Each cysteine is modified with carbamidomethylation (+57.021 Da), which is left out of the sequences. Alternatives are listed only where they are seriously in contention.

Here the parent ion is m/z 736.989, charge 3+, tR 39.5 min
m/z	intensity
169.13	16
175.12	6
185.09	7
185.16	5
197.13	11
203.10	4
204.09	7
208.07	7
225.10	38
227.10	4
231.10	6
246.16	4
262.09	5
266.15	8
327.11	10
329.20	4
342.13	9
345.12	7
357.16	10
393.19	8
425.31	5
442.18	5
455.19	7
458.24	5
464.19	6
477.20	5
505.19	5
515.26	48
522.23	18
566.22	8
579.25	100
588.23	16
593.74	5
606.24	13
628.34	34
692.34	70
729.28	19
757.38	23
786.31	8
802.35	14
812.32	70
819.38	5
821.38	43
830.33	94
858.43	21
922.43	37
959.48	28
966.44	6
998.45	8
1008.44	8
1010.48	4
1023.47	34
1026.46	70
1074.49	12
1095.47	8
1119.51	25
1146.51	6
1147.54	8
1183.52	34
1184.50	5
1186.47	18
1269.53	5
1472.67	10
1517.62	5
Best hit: SHPEDYTPVCTTELGEM(+15.99)AR
Assignment confidence: confident
Modified residues: oxidation on M17 | Calculated monoisotopic mass: 2207.9463 Da | Intensity explained: 86% | Bonds covered: 15 of 18 | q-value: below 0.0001 | Protein match: Thioredoxin domain-containing protein (SMACR_07435, A0A8S8ZLW2) | Position in protein: 43-61 | Precursor neutral mass: 2207.945 Da | Cleavage: one end was not made by the enzyme | Order taken from the database: S1-H2, P3-D5
Matched peaks:
169.13	16	internal-PV-CO
175.12	6	y1
185.09	7	internal-TT-H2O
185.16	5	?
197.13	11	internal-PV
203.10	4	internal-TT
204.09	7	?
208.07	7	?
225.10	38	b2
227.10	4	internal-PE
231.10	6	internal-TE
246.16	4	y2
262.09	5	internal-CT
266.15	8	?
327.11	10	?
329.20	4	?
342.13	9	internal-PED
345.12	7	?
357.16	10	internal-PVC
393.19	8	y3
425.31	5	?
442.18	5	?
455.19	7	b8-H2O 2+
458.24	5	y4-CH4SO
464.19	6	b8 2+
477.20	5	internal-DYTP
505.19	5	internal-PEDY
515.26	48	y5-CH4SO
522.23	18	y4
566.22	8	b5
579.25	100	y5
588.23	16	?
593.74	5	b10 2+
606.24	13	internal-PEDYT
628.34	34	y6-CH4SO
692.34	70	y6
729.28	19	b6
757.38	23	y7-CH4SO
786.31	8	?
802.35	14	?
812.32	70	b7-H2O
819.38	5	?
821.38	43	y7
830.33	94	b7
858.43	21	y8-CH4SO
922.43	37	y8
959.48	28	y9-CH4SO
966.44	6	?
998.45	8	a9
1008.44	8	b9-H2O
1010.48	4	?
1023.47	34	y9
1026.46	70	b9
1074.49	12	?
1095.47	8	?
1119.51	25	y10-CH4SO
1146.51	6	?
1147.54	8	?
1183.52	34	y10
1184.50	5	?
1186.47	18	b10
1269.53	5	b11-H2O
1472.67	10	?
1517.62	5	b13

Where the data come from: Species of origin: Sordaria macrospora. Sample conditions: strain: R19027 (wild type); genotype: wild type; genome: PRJNA391581; material: mycelium; time: 7 days; medium: BMM liquid medium; method: trypsin digestion, pH 8. Digestion enzyme: trypsin.